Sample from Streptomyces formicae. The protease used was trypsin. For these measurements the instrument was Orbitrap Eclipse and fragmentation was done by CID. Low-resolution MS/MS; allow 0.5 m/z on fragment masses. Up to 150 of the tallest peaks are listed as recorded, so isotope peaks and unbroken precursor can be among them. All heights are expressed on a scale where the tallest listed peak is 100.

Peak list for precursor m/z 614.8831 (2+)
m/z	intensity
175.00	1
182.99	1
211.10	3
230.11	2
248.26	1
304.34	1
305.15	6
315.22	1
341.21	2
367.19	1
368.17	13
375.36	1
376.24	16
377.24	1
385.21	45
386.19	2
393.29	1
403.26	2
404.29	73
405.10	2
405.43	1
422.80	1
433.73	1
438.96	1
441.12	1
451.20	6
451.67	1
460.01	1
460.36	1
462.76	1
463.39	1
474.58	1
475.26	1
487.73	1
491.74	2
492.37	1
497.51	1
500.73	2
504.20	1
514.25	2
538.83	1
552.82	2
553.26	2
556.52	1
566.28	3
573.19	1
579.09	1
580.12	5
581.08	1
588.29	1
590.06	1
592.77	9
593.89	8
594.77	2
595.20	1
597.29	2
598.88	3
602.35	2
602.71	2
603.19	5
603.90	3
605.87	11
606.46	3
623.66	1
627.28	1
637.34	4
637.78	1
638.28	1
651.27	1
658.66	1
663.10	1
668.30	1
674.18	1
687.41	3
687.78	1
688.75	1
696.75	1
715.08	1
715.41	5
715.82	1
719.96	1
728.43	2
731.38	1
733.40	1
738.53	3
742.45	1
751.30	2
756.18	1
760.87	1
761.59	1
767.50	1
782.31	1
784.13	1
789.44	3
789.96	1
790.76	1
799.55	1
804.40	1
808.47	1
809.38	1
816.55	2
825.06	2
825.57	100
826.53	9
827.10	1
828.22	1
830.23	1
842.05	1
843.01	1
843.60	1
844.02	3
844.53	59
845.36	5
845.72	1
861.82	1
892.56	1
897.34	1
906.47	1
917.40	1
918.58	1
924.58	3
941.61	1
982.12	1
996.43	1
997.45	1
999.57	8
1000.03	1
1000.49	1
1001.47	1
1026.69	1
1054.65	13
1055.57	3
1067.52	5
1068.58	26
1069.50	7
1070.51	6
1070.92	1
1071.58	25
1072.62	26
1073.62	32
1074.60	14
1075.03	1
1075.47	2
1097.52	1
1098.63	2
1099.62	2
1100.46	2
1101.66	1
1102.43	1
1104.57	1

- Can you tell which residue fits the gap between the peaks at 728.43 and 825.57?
  They sit 97.14 apart, and that matches proline (P) (residue mass 97.05).

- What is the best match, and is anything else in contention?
  [+304.2071]-VPTLEPLR
Est. probability: 99%

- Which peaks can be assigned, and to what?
  825.57 -> y7, 404.29 -> b1, 844.53 -> b5, 385.21 -> y3, 376.24 -> a1, 1054.65 -> b7, 368.17 -> y3-NH3, 605.87 -> p-H2O++, 305.15 -> y5-H2O++, 845.36 -> b5 isotope, 715.41 -> b4, 687.41 -> a4, 1055.57 -> b7 isotope, 924.58 -> b6-NH3, 602.35 -> b3, 728.43 -> y6, 386.19 -> y3 isotope, 405.10 -> b1 isotope

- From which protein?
  Pup ligase PafA-like protein (KY5_1449c, A0A291Q4P5), residues 470 to 477; the same sequence is also encoded elsewhere (other genes: 1).

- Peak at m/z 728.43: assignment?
  The ion observed at m/z 728.43 is y6. It represents the last 6 residues (TLEPLR), charge 1+.

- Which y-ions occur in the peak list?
  y3, y6 and y7.

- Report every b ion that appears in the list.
  b1, b3, b4, b5 and b7.